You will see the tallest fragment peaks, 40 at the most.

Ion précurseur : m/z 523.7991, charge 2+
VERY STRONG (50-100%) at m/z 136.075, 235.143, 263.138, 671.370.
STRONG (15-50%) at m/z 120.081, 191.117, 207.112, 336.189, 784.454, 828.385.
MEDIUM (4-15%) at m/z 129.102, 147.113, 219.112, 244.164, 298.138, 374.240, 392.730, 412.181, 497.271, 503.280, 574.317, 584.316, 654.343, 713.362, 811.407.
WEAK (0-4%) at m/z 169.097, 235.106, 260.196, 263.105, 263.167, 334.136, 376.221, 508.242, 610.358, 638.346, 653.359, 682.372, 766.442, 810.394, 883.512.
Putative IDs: {"YVLPAENLK": 0.99}
Modified residues: none | Precursor mass error: +2.7 ppm | Explained intensity: 76% | Backbone bonds with an ion: 7 of 8 | Protein: Acetylornithine deacetylase (AXG93_3017s1080, A0A176WGG1) | Species: Marchantia polymorpha | Measured neutral mass: 1045.584 Da
Peak labels: 235.143 -> a2, 671.370 -> y6, 263.138 -> b2, 136.075 -> imm Y, 784.454 -> y7, 336.189 -> y6++, 574.317 -> y5, 412.181 -> internal-PAEN, 392.730 -> y7++, 374.240 -> y3, 503.280 -> y4, 147.113 -> y1, 129.102 -> y1-H2O, 298.138 -> internal-PAE, 654.343 -> y6-NH3, 653.359 -> y6-H2O, 376.221 -> b3, 169.097 -> internal-PA, 766.442 -> y7-H2O, 260.196 -> y2

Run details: organism=Marchantia polymorpha. Cleaved with trypsin. Acquisition: HCD on Q Exactive Plus.